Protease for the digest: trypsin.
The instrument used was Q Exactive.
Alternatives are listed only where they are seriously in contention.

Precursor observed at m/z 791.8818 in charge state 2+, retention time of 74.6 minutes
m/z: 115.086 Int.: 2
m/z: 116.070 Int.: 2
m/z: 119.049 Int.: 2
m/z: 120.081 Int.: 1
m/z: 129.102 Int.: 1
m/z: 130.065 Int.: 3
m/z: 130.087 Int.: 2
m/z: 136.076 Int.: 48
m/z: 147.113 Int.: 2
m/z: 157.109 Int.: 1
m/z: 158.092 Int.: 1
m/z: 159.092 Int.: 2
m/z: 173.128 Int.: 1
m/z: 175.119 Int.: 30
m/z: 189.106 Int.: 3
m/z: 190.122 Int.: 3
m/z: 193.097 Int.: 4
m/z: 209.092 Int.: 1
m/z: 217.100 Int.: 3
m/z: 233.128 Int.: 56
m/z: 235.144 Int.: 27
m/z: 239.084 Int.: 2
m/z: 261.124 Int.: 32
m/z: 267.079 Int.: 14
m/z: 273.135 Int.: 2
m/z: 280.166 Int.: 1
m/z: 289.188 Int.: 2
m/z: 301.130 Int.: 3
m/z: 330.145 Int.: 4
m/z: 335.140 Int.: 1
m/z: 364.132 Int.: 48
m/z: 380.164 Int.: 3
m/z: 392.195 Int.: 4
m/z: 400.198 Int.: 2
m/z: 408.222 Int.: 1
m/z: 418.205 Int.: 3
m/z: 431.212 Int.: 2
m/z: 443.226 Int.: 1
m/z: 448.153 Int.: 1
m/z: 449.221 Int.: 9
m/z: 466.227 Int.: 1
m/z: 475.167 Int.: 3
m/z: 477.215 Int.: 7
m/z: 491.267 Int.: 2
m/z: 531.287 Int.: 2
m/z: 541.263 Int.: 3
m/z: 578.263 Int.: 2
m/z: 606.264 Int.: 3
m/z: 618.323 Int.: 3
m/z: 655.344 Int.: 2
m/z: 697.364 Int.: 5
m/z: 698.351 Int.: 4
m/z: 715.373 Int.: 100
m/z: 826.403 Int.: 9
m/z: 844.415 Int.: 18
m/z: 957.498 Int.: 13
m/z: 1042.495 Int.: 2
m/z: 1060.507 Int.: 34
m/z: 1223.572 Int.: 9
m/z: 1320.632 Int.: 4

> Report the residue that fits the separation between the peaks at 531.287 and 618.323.
Between the peaks lies a gap of 87.036, matching serine (S), for which the residue mass is 87.032.

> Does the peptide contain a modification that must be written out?
No reportable modification.

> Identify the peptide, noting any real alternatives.
YVPYCIEPSLGADR
ID confidence: 99%

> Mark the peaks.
{"136.076": "imm(Y)", "157.109": "y1-H2O", "158.092": "y1-NH3", "175.119": "y1", "189.106": "CI-CO internal", "217.100": "CI internal", "233.128": "PY-CO internal", "235.144": "a2", "239.084": "YC-CO internal", "261.124": "PY internal", "267.079": "YC internal", "364.132": "PYC internal", "380.164": "YCI internal", "400.198": "y4-H2O", "418.205": "y4", "477.215": "PYCI internal", "531.287": "y5", "541.263": "PSLGAD internal", "618.323": "y6", "697.364": "y7-H2O", "698.351": "y7-NH3", "715.373": "y7", "826.403": "y8-H2O", "844.415": "y8", "957.498": "y9", "1042.495": "y10-H2O", "1060.507": "y10", "1223.572": "y11", "1320.632": "y12"}

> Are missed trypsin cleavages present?
No, none.

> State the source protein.
Glycine--tRNA ligase (glyS, A0A0B6AN91), residues 322 to 335.

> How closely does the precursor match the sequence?
The deviation from the calculated m/z of 791.8821 is -0.4 ppm.

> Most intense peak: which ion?
The ion y7 accounts for m/z 715.373: the last 7 residues (PSLGADR), charge 1+.